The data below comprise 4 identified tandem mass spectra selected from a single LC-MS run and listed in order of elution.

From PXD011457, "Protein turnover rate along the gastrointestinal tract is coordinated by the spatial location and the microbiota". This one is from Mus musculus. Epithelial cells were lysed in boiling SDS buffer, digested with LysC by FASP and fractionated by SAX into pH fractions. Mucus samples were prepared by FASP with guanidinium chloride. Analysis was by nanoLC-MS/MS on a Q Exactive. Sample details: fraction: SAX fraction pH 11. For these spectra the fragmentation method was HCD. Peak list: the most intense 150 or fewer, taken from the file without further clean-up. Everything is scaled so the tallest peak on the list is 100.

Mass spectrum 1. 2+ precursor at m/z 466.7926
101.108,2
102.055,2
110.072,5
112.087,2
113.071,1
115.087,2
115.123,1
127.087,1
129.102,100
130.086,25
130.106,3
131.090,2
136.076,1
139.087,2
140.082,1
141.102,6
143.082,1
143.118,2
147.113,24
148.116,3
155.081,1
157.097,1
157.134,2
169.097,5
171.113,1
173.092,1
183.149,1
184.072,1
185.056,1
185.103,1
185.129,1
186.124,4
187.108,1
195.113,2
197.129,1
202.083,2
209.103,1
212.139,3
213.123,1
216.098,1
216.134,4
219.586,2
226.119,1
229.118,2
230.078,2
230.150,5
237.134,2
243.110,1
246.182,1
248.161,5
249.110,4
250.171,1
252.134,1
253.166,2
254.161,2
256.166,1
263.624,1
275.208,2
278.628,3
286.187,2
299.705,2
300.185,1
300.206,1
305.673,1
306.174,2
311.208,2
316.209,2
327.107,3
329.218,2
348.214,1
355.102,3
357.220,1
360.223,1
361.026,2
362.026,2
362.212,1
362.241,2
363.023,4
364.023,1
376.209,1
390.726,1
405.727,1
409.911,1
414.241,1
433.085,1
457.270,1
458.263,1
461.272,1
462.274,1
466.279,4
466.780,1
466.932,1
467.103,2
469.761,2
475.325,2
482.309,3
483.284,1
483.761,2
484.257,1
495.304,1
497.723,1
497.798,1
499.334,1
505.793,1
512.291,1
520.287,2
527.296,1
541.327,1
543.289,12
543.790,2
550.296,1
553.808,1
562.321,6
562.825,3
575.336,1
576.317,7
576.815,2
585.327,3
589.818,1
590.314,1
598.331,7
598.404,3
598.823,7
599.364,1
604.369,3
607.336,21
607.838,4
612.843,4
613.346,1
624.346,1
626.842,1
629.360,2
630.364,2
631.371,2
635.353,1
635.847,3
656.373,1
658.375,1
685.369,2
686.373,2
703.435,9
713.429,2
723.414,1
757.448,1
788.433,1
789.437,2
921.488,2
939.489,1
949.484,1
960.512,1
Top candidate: TKVEISKK [99%]
Assignments:
147.113: y1+
275.208: y2+
362.241: y3+
475.325: y4+
604.369: y5+
703.435: y6+
230.150: b2+
329.218: b3+
458.263: b4+
658.375: b6+
129.102: y1-H2O+
130.086: y1-NH3+
212.139: b2-H2O+
213.123: b2-NH3+
311.208: b3-H2O+
101.108: immonium K
102.055: immonium E
130.106: y1-H2O+ M+1
131.090: y1-NH3+ M+1
148.116: y1+ M+1

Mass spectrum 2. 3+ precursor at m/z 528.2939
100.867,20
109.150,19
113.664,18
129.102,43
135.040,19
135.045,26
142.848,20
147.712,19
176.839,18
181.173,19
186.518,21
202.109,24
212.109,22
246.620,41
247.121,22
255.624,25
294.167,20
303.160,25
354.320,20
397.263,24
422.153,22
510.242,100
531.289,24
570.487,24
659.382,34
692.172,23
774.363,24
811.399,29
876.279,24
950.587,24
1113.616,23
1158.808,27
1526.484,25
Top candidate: RHESLTSLNLERK [90%]
Assignments:
659.382: y5+
294.167: b2+
212.109: b3++
510.242: b4+
255.624: b4++
811.399: b7+
129.102: y1-H2O+
246.620: b4-H2O++
303.160: b5-H2O++
247.121: b4-H2O++ M+1

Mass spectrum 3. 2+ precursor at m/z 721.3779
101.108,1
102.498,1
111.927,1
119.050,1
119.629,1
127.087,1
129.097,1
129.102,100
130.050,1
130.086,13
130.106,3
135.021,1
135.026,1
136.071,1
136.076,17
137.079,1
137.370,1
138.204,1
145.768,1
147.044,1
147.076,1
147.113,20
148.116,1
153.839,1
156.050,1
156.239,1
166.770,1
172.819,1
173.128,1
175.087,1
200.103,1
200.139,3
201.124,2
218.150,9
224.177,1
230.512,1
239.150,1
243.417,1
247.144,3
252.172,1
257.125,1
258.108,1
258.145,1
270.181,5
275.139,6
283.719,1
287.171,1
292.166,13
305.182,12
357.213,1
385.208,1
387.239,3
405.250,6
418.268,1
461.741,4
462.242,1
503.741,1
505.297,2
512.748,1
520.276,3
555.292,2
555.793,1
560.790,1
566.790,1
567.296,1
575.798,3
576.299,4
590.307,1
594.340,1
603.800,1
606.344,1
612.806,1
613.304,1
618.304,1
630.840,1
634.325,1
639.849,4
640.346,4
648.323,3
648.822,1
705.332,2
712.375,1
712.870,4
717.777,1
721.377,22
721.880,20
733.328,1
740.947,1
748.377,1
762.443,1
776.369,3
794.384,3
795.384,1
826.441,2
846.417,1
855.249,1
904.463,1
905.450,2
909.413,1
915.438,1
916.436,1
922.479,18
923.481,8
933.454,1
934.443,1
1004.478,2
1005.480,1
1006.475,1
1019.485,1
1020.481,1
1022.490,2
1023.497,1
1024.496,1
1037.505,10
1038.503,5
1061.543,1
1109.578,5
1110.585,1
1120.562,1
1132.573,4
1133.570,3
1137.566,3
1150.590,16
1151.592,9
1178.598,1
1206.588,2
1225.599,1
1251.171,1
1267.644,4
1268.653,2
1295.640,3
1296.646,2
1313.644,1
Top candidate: YKLDC[Carbamidomethyl]RTSLSAK [99%]
Assignments:
147.113: y1+
218.150: y2+
305.182: y3+
418.268: y4+
505.297: y5+
606.344: y6+
762.443: y7+
922.479: y8+
461.741: y8++
1037.505: y9+
1150.590: y10+
575.798: y10++
639.849: y11++
292.166: b2+
405.250: b3+
520.276: b4+
512.748: b8++
1137.566: b9+
612.806: b10++
1295.640: b11+
648.323: b11++
129.102: y1-H2O+
130.086: y1-NH3+
200.139: y2-H2O+
201.124: y2-NH3+
287.171: y3-H2O+
904.463: y8-H2O+
905.450: y8-NH3+
1019.485: y9-H2O+
1132.573: y10-H2O+
566.790: y10-H2O++
630.840: y11-H2O++
275.139: b2-NH3+
387.239: b3-H2O+
503.741: b8-H2O++
1206.588: b10-H2O+
603.800: b10-H2O++
1109.578: a9+
1267.644: a11+
712.375: precursor-H2O++
712.870: precursor-NH3++
721.377: precursor++
357.213: int(KLD)
101.108: immonium K
136.076: immonium Y
130.106: y1-H2O+ M+1
137.079: immonium Y M+1
148.116: y1+ M+1
462.242: y8++ M+1
567.296: y10-H2O++ M+1
576.299: y10++ M+1
613.304: b10++ M+1
640.346: y11++ M+1
648.822: b11++ M+1
721.880: precursor++ M+1
923.481: y8+ M+1
1020.481: y9-H2O+ M+1
1038.503: y9+ M+1
1110.585: a9+ M+1
1133.570: y10-H2O+ M+1
1151.592: y10+ M+1
1268.653: a11+ M+1
1296.646: b11+ M+1

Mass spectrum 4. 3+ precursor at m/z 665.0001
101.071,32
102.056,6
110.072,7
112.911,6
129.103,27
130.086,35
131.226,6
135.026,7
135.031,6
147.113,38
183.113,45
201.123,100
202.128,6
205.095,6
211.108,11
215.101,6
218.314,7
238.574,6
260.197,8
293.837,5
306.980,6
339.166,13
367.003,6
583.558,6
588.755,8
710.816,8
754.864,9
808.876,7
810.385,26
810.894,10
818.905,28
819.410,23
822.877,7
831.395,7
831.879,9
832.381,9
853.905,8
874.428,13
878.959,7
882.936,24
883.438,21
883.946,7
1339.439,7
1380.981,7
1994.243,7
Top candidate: EVQASMMSRERDIEALK [90%]
Assignments:
147.113: y1+
260.197: y2+
818.905: y14++
882.936: y15++
710.816: b12++
831.879: b14++
129.103: y1-H2O+
130.086: y1-NH3+
810.385: y14-NH3++
874.428: y15-NH3++
211.108: b2-H2O+
339.166: b3-H2O+
822.877: b14-H2O++
102.056: a1+
201.123: a2+
101.071: immonium Q
202.128: a2+ M+1
810.894: y14-NH3++ M+1
819.410: y14++ M+1
832.381: b14++ M+1
883.438: y15++ M+1
883.946: y15++ M+2